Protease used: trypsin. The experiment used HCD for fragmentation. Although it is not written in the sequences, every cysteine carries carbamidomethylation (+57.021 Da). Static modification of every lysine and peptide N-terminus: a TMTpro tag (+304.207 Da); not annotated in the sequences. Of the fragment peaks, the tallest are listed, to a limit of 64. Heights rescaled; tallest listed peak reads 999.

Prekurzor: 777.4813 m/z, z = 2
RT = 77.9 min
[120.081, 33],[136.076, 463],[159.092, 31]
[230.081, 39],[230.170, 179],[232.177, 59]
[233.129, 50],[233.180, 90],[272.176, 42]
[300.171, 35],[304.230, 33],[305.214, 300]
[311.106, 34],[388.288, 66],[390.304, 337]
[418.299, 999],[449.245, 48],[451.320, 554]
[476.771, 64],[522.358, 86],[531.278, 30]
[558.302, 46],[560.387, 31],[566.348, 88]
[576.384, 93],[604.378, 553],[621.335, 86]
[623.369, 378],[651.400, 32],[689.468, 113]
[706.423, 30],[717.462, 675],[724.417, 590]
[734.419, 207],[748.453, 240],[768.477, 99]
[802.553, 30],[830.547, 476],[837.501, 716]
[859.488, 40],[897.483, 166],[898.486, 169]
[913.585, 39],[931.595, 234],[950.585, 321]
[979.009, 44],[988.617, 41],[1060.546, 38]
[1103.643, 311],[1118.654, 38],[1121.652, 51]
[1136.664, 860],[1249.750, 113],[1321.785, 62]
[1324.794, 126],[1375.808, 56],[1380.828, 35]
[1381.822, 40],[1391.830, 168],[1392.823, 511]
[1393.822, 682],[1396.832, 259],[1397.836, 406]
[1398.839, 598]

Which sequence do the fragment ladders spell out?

Precursor at m/z 777.4813 and 2+, hence neutral mass 1552.948 Da.

y fragments, read from the C-terminus, starting with one water and one proton (19.018):
y1 451.320: +432.302 = K(+304.21)
y2 566.348: +115.028 = D
y3 623.369: +57.021 = G
y4 724.417: +101.048 = T
y5 837.501: +113.084 = L/I
y6 950.585: +113.084 = L/I
y7 1136.664: +186.079 = W
Whole peptide (MH+) minus the last y ion: 417.29 = L/I with the terminal +304.21

The b ions, taken from the N-terminus, build up from a proton (1.007):
b1 418.299: +417.292 = L/I with the terminal +304.21
b2 604.378: +186.079 = W
b3 717.462: +113.084 = L/I
b4 830.547: +113.085 = L/I
b5 931.595: +101.048 = T
b6 988.617: +57.022 = G
b7 1103.643: +115.026 = D
Step from the final b ion to the whole peptide (MH+ - H2O): 432.30 = K(+304.21)

Peptide: IWILTGDK | calculated mass: 1552.947 Da. The masses do not tell L from I, so that choice is not read from the ladders.

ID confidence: almost certain, 99%
Matched peaks:
mz,ion
159.09,immonium W
272.18,internal WI-CO
300.17,internal WI
305.21,tag ion
390.30,a1
418.30,b1
451.32,y1
566.35,y2
576.38,a2
604.38,b2
623.37,y3
689.47,a3
717.46,b3
724.42,y4
768.48,precursor-H2O(2+)
802.55,a4
830.55,b4
837.50,y5
913.59,b5-H2O
931.60,b5
950.59,y6
988.62,b6
1103.64,b7
1118.65,y7-H2O
1136.66,y7